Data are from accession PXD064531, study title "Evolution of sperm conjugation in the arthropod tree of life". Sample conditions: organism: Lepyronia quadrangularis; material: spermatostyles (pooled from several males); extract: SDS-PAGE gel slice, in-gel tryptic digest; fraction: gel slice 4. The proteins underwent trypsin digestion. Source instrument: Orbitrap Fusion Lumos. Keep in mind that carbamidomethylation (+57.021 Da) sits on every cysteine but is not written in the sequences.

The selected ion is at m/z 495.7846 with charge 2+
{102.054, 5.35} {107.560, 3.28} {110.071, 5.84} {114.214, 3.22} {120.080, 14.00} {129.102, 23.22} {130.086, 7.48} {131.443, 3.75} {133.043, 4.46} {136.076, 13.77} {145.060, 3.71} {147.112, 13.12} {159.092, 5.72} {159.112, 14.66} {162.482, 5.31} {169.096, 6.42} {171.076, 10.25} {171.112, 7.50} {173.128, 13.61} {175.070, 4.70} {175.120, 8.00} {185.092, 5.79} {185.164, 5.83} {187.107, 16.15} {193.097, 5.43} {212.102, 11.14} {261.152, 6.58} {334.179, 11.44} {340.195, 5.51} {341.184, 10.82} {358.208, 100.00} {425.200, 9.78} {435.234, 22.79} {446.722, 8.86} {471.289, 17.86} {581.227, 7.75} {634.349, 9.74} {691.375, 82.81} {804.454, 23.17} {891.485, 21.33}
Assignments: y1+ 147.112, y2+ 261.152, y3+ 358.208, y4+ 471.289, y5+ 634.349, y6+ 691.375, y7+ 804.454, y8+ 891.485, b2+ 187.107, y1-H2O+ 129.102, y1-NH3+ 130.086, y3-H2O+ 340.195, y3-NH3+ 341.184, b2-H2O+ 169.096, a2+ 159.112, internal-IG 171.112, internal-PN 212.102, immonium Y 136.076
Plausible peptides:
1. VSIGYLPNK (confidence 0.99)
Share of listed intensity explained: 70%; Cleavages seen: 8 of 8; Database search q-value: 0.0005; Residues whose order the peaks leave open: none